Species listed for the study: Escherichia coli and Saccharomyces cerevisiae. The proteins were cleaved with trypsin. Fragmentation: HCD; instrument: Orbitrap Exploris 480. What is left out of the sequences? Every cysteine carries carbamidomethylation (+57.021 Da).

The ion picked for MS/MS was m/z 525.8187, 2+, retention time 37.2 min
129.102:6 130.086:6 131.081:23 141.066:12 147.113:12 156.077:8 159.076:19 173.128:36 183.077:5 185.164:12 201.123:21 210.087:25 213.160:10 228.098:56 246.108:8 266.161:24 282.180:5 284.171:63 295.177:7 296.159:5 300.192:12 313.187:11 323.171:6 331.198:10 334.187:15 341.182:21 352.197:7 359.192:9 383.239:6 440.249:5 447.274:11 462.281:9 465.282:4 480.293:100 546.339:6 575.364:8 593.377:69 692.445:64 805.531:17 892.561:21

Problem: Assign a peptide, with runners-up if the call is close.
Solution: GTSLVLPVHK (99%)

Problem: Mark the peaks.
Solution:
129.10  y1-H2O
130.09  y1-NH3
131.08  a2
141.07  b2-H2O
147.11  y1
159.08  b2
173.13  int SL-CO
185.16  int LV-CO
201.12  int SL
213.16  int LV
228.10  b3-H2O
246.11  b3
266.16  y2-H2O
282.18  int SLV-H2O
284.17  y2
300.19  int SLV
331.20  a4
334.19  int PVH
341.18  b4-H2O
359.19  b4
383.24  y3
440.25  b5-H2O
447.27  int LPVH
462.28  y4-H2O
480.29  y4
593.38  y5
692.45  y6
805.53  y7
892.56  y8

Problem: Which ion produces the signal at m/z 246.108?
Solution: What appears at m/z 246.108 is b3, namely the first 3 residues (GTS), charge 1+.

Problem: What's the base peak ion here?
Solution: m/z 480.293 is y4: the last 4 residues (PVHK), charge 1+.